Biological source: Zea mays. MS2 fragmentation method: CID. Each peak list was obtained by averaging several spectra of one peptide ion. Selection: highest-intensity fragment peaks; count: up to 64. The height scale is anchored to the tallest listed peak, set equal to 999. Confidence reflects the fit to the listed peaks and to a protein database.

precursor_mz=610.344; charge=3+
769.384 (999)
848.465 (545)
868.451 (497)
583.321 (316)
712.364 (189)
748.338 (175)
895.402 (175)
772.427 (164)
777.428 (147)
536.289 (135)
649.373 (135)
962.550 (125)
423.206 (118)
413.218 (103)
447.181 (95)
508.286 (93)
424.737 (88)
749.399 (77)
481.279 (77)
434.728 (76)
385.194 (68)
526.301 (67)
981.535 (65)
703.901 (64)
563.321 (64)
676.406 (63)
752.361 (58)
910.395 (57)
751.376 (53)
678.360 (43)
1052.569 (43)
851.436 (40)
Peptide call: VWHLIQALVGEGLTHR
How sure: confident, 99%
Calculated monoisotopic mass: 1828.0108 Da
Bond coverage: 12 of 15
Peak annotations: 385.194 -> y(7)^2+ | 413.218 -> y(3) | 423.206 -> b(3) | 424.737 -> b(7)^2+ | 434.728 -> y(8)^2+ | 481.279 -> b(8)^2+ | 508.286 -> y(4)-H2O | 526.301 -> y(4) | 536.289 -> b(4) | 583.321 -> y(5) | 649.373 -> b(5) | 703.901 -> y(13)^2+ | 712.364 -> y(6) | 751.376 -> y(7)-H2O | 752.361 -> y(7)-NH3 | 769.384 -> y(7) | 772.427 -> y(14)^2+ | 777.428 -> b(6) | 848.465 -> b(7) | 868.451 -> y(8) | 981.535 -> y(9) | 1052.569 -> y(10)